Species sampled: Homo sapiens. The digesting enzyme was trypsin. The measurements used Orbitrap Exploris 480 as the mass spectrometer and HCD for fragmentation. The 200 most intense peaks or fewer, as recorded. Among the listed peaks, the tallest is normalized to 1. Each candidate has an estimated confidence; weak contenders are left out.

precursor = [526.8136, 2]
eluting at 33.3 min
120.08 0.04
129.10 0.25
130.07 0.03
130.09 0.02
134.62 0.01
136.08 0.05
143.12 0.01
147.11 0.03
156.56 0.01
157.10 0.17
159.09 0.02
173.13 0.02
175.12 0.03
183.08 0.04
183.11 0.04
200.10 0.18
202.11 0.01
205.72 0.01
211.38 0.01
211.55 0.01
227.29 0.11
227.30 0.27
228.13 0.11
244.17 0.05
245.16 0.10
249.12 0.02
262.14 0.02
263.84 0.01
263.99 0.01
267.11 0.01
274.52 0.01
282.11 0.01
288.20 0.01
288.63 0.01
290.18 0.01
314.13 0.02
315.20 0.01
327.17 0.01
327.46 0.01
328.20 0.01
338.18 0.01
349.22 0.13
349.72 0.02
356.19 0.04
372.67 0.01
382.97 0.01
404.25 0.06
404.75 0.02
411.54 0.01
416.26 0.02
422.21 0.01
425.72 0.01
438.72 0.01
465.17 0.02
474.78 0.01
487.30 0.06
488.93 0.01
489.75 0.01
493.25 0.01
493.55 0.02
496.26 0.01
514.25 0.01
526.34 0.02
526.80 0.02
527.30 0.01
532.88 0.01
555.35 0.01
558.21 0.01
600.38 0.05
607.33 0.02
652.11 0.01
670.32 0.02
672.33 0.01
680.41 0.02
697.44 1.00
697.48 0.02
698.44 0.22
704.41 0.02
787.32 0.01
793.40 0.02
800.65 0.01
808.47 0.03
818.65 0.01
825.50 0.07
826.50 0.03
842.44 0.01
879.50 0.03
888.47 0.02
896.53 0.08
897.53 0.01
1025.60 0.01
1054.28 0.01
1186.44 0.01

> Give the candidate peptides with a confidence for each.
GVAQPLAQLR
ID confidence: 0.99

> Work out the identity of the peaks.
* 697.44 = y6
* 129.10 = a2
* 698.44 = y6 13C
* 200.10 = internal AQ
* 157.10 = b2
* 349.22 = y6(2+)
* 228.13 = b3
* 896.53 = y8
* 825.50 = y7
* 487.30 = y4
* 600.38 = y5
* 356.19 = b4
* 879.50 = y8-NH3
* 808.47 = y7-NH3
* 175.12 = y1
* 826.50 = y7 13C
* 680.41 = y6-NH3
* 416.26 = y3
* 349.72 = y6(2+) 13C
* 288.20 = y2
* 328.20 = a4
* 897.53 = y8 13C
* 338.18 = b4-H2O

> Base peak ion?
The ion y6 gives the peak at m/z 697.44; it corresponds to the last 6 residues (PLAQLR), charge 1+.

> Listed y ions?
y1, y2, y3, y4, y5, y6, y7 and y8.